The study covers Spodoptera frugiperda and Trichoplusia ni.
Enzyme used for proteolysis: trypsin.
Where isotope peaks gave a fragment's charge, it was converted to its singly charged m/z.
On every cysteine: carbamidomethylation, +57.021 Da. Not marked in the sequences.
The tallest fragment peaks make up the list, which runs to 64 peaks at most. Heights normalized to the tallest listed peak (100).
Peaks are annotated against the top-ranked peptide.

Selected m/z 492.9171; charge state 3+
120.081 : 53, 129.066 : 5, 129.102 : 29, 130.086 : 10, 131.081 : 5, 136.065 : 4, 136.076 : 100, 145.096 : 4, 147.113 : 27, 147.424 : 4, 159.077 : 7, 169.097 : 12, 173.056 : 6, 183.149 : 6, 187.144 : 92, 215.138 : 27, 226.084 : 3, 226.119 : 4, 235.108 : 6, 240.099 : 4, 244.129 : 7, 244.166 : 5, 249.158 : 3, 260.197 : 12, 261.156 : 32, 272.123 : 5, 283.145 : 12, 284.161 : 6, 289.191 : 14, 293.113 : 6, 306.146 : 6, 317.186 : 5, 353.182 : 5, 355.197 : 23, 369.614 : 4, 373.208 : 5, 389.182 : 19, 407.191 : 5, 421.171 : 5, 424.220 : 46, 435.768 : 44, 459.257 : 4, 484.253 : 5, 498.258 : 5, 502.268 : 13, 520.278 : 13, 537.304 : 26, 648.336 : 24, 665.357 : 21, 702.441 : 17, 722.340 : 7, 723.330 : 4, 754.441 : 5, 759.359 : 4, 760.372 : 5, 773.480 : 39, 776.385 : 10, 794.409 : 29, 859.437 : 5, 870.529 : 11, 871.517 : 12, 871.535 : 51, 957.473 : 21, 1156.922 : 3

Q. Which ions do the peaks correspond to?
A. y1 at 147.113, y2 at 261.156, y2^2+ at 131.081, y3 at 424.220, y4 at 537.304, y5 at 665.357, y6 at 794.409, y7 at 957.473, b2 at 215.138, b4 at 373.208, b5 at 520.278, y1-H2O at 129.102, y1-NH3 at 130.086, y2-NH3 at 244.129, y3-NH3 at 407.191, y5-NH3 at 648.336, y6-H2O at 776.385, b3-H2O at 284.161, b4-H2O at 355.197, b5-H2O at 502.268, a2 at 187.144, internal SA at 159.077, internal YE at 293.113, internal SAF at 306.146, internal YEQ at 421.171, F immonium at 120.081, Y immonium at 136.076

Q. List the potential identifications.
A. TISAFYEQLYNK 0.99